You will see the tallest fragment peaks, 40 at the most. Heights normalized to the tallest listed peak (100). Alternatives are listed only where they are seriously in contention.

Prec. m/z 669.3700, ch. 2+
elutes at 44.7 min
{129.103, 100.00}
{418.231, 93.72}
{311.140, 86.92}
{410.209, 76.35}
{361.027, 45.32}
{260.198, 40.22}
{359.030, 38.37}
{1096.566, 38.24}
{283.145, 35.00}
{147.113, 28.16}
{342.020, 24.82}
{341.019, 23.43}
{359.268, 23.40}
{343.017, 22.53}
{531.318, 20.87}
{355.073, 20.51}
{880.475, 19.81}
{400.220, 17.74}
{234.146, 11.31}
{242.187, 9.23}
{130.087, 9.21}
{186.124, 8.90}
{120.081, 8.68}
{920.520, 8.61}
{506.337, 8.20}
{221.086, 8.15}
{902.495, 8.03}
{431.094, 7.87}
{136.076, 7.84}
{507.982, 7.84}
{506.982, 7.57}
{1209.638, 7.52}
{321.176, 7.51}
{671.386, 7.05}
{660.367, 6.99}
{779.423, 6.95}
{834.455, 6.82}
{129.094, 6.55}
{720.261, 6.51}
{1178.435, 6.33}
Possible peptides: {"KLTDTTFLPSSK": 0.99}
Elemental formula: C60H100N14O20
Mass error: +1.2 ppm
Bonds covered: 10 of 11
Organism: Homo sapiens
Ion assignments: 120.081 immonium F, 129.103 y(1)-H2O, 130.087 y(1)-NH3, 147.113 y(1), 234.146 y(2), 242.187 b(2), 321.176 y(3), 400.220 y(4)-H2O, 418.231 y(4), 531.318 y(5), 660.367 b(6), 779.423 y(7), 880.475 y(8), 902.495 b(8)-H2O, 920.520 b(8), 1096.566 y(10), 1209.638 y(11)

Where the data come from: organism=Homo sapiens. Ion dissociation was performed by HCD.